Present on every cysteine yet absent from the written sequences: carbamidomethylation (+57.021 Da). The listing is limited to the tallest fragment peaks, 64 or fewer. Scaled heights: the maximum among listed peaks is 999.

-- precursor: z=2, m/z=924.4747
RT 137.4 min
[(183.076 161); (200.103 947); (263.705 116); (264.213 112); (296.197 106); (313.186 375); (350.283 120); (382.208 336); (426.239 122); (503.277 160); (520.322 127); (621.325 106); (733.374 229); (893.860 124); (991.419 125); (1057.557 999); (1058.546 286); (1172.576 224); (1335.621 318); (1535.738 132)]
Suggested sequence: AQLSIYDPQVTEDQIK (fairly high)
Monoisotopic mass: 1846.9313 Da
Precursor error: +1.9 ppm
Explained intensity: 74%
Bonds covered: 7 of 15
Neutral mass: 1846.935 Da
Order not fixed by the main ion series: A1-Q2, S4-I5, P8-V10, T11-E12, D13-K16
Assigned peaks: 503.28 [y4]; 733.37 [y6]; 1057.56 [y9]; 1172.58 [y10]; 1335.62 [y11]; 1535.74 [y13]; 200.10 [b2]; 313.19 [b3]; 183.08 [b2-NH3]; 382.21 [b4-H2O]

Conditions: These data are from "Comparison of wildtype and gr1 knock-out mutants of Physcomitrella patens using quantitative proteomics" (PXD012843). Biological source: Physcomitrium patens. Sample conditions: material: protonema; treatment: low light; mixed genotypes: wild type background (plastid roGFP2 sensor line) and gr1 knockout. The peptides come from proteins digested with trypsin. For these measurements the instrument was Q Exactive and fragmentation was done by HCD.